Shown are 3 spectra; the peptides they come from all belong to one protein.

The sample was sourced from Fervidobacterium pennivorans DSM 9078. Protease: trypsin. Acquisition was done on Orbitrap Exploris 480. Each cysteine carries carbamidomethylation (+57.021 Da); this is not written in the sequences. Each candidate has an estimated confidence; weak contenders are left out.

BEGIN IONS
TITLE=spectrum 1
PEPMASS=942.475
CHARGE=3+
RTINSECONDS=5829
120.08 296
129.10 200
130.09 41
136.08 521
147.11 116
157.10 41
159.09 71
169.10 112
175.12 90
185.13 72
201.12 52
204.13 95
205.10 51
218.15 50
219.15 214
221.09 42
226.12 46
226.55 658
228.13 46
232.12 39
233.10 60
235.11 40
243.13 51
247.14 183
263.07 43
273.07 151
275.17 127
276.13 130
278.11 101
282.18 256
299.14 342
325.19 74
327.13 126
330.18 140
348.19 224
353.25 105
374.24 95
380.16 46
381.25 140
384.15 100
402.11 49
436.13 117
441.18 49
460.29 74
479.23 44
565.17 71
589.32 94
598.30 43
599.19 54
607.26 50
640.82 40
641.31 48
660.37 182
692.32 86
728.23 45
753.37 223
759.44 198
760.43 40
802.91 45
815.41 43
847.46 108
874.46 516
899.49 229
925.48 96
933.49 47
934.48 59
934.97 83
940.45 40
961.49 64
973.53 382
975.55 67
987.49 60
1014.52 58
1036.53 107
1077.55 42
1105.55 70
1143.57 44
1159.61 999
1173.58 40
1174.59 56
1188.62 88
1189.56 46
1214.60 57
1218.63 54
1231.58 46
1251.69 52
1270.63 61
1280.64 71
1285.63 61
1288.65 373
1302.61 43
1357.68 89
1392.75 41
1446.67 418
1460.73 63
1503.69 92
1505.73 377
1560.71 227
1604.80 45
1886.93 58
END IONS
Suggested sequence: VFTMFQWPALVPQHEDPNNSLVAGK
Est. probability: 0.99
Peak labels: 120.08 [immonium F]; 129.10 [y1-H2O+]; 130.09 [y1-NH3+]; 147.11 [y1+]; 159.09 [immonium W]; 204.13 [y2+]; 219.15 [a2+]; 228.13 [internal VAG]; 247.14 [b2+]; 275.17 [y3+]; 282.18 [internal PAL]; 325.19 [internal VPQ]; 327.13 [internal DPN]; 330.18 [b3-H2O+]; 348.19 [b3+]; 374.24 [y4+]; 380.16 [internal FTM]; 381.25 [internal PALV]; 441.18 [internal DPNN]; 479.23 [b4+]; 640.82 [y12++]; 641.31 [y12++ iso1]; 753.37 [y14++]; 802.91 [y15++]; 899.49 [y9+]; 934.48 [y18-H2O++]; 934.97 [y18-NH3++]; 940.45 [b7+]; 1014.52 [y10+]; 1036.53 [y19++]; 1143.57 [y11+]; 1505.73 [y14+]; 1604.80 [y15+]

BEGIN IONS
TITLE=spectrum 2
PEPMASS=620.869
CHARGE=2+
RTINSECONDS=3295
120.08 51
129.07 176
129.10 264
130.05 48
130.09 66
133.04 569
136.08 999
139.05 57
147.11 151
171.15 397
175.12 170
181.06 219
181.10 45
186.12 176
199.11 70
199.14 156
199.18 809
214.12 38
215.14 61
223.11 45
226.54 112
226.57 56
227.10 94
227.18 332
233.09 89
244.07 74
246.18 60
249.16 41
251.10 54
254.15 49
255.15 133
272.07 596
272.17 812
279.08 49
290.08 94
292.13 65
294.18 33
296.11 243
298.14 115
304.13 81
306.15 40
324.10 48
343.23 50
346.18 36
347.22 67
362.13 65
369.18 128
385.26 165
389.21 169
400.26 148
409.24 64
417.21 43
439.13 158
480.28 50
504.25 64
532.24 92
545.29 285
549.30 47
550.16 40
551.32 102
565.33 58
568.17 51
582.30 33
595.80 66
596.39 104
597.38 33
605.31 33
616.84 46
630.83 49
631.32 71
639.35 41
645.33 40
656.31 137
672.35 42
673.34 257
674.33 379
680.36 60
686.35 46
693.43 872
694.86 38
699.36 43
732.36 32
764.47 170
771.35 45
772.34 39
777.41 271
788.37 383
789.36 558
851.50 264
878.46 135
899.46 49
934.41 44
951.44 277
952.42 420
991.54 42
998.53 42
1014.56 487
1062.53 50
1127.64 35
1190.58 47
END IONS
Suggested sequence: IIYSAPPVGPVK
Est. probability: 0.99
Peak labels: 129.10 [y1-H2O+]; 130.09 [y1-NH3+]; 136.08 [immonium Y]; 147.11 [y1+]; 199.18 [a2+]; 227.18 [b2+]; 246.18 [y2+]; 254.15 [internal PVG]; 294.18 [internal PPV]; 343.23 [y3+]; 347.22 [y7++]; 400.26 [y4+]; 693.43 [y7+]; 764.47 [y8+]; 851.50 [y9+]; 1014.56 [y10+]; 1127.64 [y11+]

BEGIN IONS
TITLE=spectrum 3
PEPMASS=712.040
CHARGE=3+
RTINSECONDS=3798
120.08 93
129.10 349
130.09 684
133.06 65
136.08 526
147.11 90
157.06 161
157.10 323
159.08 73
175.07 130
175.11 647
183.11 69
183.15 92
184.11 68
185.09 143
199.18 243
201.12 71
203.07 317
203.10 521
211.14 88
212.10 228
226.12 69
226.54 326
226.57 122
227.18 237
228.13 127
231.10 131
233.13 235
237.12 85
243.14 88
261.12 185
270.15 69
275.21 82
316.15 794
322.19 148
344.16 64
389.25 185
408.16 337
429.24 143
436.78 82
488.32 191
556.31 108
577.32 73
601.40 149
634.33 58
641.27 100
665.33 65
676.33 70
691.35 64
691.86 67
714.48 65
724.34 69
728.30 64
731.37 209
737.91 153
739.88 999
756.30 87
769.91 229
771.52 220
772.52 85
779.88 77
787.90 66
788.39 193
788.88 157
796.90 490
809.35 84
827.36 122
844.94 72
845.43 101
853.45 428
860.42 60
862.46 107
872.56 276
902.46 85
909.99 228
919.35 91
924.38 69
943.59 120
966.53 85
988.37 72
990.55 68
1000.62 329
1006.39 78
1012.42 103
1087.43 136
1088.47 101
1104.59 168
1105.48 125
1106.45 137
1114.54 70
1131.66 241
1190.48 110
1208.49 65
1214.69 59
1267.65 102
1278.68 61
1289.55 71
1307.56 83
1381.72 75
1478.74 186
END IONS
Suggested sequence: SDLLLNPNYNKERPWFK
Est. probability: 0.99
Peak labels: 120.08 [immonium F]; 129.10 [y1-H2O+]; 130.09 [y1-NH3+]; 136.08 [immonium Y]; 147.11 [y1+]; 175.07 [a2+]; 203.07 [b2+]; 316.15 [b3+]; 429.24 [b4+]; 577.32 [y4+]; 634.33 [y9++]; 691.35 [y10++]; 691.86 [y10++ iso1]; 731.37 [y11-NH3++]; 739.88 [y11++]; 787.90 [y12-H2O++]; 788.39 [y12-NH3++]; 796.90 [y12++]; 844.94 [y13-NH3++]; 845.43 [y6-NH3+]; 853.45 [y13++]; 862.46 [y6+]; 909.99 [y14++]; 966.53 [y15++]; 990.55 [y7+]; 1104.59 [y8+]; 1267.65 [y9+]; 1478.74 [y11+]

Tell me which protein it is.
Carbohydrate ABC transporter substrate-binding protein, CUT1 family (Ferpe_1239, H9UCT4).

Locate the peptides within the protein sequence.
VFTMFQWPALVPQHEDPNNSLVAGK (267-291), IIYSAPPVGPVK (292-303), SDLLLNPNYNKERPWFK (351-367).

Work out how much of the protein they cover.
Covered: 54 of 423 residues = 13%.